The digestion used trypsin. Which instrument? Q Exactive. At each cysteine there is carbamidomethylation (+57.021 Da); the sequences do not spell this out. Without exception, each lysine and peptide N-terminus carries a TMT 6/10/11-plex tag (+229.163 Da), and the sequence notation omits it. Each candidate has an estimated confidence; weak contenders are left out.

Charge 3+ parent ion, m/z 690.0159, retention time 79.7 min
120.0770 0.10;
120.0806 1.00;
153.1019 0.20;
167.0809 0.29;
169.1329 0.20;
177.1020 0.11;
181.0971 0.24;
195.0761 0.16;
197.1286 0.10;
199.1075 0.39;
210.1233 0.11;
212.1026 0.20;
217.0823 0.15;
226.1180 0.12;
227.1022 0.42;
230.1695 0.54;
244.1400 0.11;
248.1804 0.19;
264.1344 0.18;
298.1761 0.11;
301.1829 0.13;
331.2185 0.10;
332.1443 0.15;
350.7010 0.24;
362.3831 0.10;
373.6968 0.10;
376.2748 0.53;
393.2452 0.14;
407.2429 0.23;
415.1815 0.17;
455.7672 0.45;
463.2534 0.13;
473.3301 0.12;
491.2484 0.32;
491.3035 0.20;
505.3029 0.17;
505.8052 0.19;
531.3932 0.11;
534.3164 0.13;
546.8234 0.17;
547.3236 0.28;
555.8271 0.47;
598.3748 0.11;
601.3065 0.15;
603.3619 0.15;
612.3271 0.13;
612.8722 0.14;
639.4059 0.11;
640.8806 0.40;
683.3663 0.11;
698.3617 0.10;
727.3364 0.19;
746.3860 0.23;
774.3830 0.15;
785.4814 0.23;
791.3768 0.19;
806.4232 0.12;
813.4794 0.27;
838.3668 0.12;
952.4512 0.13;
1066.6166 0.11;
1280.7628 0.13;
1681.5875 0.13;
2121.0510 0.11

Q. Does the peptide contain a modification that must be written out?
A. Yes. To report: phosphorylation on T13.

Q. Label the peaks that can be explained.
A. y3+ at 332.14; b4++ at 350.70; b5+ at 813.48; b5++ at 407.24; b6++ at 455.77; b7++ at 505.30; b8++ at 555.83; b10+ at 1280.76; b10++ at 640.88; y2-H2O+ at 217.08; y4-H3PO4+ at 415.18; b3-NH3+ at 612.33; b4-NH3+ at 683.37; b8-H2O++ at 546.82; b9-H2O++ at 603.36; a5+ at 785.48; internal PVT at 298.18; imm. F at 120.08; intact tag at 230.17; b7++ isotope at 505.81

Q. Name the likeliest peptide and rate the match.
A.
  RNEALPVTLGFQT[+79.9663]PES - very high, 99%

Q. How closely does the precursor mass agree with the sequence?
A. The computed m/z is 690.0153; the error is therefore +0.9 ppm.